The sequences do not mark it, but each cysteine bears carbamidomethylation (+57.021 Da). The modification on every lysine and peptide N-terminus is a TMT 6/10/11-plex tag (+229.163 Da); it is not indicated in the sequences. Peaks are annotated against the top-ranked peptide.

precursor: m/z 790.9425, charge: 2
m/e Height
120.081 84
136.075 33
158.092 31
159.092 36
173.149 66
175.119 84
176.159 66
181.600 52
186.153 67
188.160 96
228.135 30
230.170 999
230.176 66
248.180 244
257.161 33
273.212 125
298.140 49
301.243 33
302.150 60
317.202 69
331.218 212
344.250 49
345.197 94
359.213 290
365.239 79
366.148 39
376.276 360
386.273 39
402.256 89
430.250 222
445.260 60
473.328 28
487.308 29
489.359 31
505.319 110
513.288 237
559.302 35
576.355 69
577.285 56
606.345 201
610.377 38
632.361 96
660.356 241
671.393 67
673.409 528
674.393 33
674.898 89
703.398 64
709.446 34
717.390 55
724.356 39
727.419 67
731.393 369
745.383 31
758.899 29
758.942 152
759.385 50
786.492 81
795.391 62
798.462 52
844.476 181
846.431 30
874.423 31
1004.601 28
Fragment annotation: 376.276 is y1, 505.319 is y2, 576.355 is y3, 673.409 is y4, 786.492 is y5, 1004.601 is y7, 359.213 is b1, 430.250 is b2, 577.285 is b3, 724.356 is b4, 795.391 is b5, 487.308 is y2-H2O, 513.288 is b3-CH4SO, 660.356 is b4-CH4SO, 731.393 is b5-CH4SO, 844.476 is b6-CH4SO, 331.218 is a1, 402.256 is a2, 758.942 is prec-CH4SO++, 298.140 is internal PAE, 366.148 is internal AM(+15.99)F, 120.081 is imm F, 230.170 is whole tag
Hits:
1. EAM(+15.99)FALPAEK (99%)
Mass error: +1.2 ppm | Share of listed intensity explained: 64% | Protein: Disheveled-associated activator of morphogenesis 1 (Daam1, A0A8I6GM04) | Protein's organism: Rattus norvegicus | Measured neutral mass: 1579.870 Da | Stretches of unproven order: none

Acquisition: Species of origin: Rattus norvegicus. Recorded for this sample: material: whole brain. The peptides come from proteins digested with trypsin. Tandem mass spectra were obtained on Orbitrap Fusion by means of HCD fragmentation.